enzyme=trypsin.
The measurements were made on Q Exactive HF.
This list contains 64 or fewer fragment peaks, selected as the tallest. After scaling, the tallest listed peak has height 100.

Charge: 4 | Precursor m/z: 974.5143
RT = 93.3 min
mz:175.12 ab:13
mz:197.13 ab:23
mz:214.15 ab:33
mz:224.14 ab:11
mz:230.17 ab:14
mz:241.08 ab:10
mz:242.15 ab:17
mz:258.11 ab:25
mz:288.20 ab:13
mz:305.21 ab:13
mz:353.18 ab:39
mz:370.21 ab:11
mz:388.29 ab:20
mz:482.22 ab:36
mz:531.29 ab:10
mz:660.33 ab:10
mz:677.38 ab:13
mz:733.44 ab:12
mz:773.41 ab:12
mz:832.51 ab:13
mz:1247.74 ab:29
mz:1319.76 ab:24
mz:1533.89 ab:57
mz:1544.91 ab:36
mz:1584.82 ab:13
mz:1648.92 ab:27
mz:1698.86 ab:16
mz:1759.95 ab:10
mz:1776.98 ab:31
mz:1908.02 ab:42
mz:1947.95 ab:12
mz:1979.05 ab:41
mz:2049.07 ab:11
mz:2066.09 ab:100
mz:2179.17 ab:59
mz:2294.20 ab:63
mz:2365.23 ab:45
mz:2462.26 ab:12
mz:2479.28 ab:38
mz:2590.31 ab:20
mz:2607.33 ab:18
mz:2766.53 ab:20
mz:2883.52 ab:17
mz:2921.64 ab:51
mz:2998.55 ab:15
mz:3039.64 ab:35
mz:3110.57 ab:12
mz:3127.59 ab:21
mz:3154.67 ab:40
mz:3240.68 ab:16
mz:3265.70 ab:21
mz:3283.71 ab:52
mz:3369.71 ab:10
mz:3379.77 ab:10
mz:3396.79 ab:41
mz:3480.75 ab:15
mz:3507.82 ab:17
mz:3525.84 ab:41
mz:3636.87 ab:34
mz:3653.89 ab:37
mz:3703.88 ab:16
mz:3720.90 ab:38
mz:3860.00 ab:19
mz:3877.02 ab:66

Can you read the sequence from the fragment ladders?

Precursor at m/z 974.5143 and 4+, hence neutral mass 3894.028 Da.

y series, read from the C-terminus, beginning at water plus a proton (19.018):
y1 175.12: +156.10 = R
y2 288.20: +113.08 = L/I
y4 531.29: +243.09 = a gap consistent with D + Q, or E + N, or G + W
y5 660.33: +129.04 = E
y6 773.41: +113.08 = L/I
y8 1319.76: +546.35 = a gap consistent with K(+304.21) + N
y10 1533.89: +214.13 = a gap consistent with L/I + T
y11 1648.92: +115.03 = D
y12 1776.98: +128.06 = Q
y13 1908.02: +131.04 = M
y14 1979.05: +71.03 = A
y15 2066.09: +87.04 = S
y16 2179.17: +113.08 = L/I
y17 2294.20: +115.03 = D
y18 2365.23: +71.03 = A
y19 2479.28: +114.05 = N
y20 2607.33: +128.05 = Q
y21 3039.64: +432.31 = K(+304.21)
y22 3154.67: +115.03 = D
y23 3283.71: +129.04 = E
y24 3396.79: +113.08 = L/I
y25 3525.84: +129.05 = E
y26 3653.89: +128.05 = Q
How far from the last y ion to MH+? 241.15 = a gap consistent with L/I + Q

b ions: N-terminus first, starting mass one proton (1.007):
b2 242.15: +241.14 = a gap consistent with L/I + Q
b3 370.21: +128.06 = Q

Partial sequence: <gap 241.14>QELEDK(+304.21)QNADLSAMQD<gap 214.13><gap 546.35>LE<gap 243.09>LR. Leu and Ile weigh the same, so both are written L.

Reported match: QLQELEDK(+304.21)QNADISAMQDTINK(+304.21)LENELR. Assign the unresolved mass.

- QL: calculated 241.143, observed 241.14
- TI: calculated 214.132, observed 214.13
- NK(+304.21): calculated 546.345, observed 546.35
- NE: calculated 243.086, observed 243.09
Calculated mass 3894.029 Da; observed 3894.028 Da.

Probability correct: 0.99
Peak identities: 175.12 (y1) | 288.20 (y2) | 531.29 (y4) | 660.33 (y5) | 773.41 (y6) | 1319.76 (y8) | 1533.89 (y10) | 1648.92 (y11) | 1776.98 (y12) | 1908.02 (y13) | 1979.05 (y14) | 2066.09 (y15) | 2179.17 (y16) | 2294.20 (y17) | 2365.23 (y18) | 2479.28 (y19) | 2607.33 (y20) | 3039.64 (y21) | 3154.67 (y22) | 3283.71 (y23) | 3396.79 (y24) | 3525.84 (y25) | 3653.89 (y26) | 242.15 (b2) | 370.21 (b3) | 3720.90 (b27) | 1759.95 (y12-17) | 2049.07 (y15-17) | 2462.26 (y19-17) | 2590.31 (y20-17) | 3265.70 (y23-18) | 3379.77 (y24-17) | 3507.82 (y25-18) | 3636.87 (y26-17) | 224.14 (b2-18) | 353.18 (b3-17) | 482.22 (b4-17) | 1584.82 (b11-17) | 1698.86 (b12-18) | 3703.88 (b27-17) | 214.15 (a2) | 258.11 (internal-QE) | 677.38 (internal-EDK(+304.21)) | 305.21 (whole tag)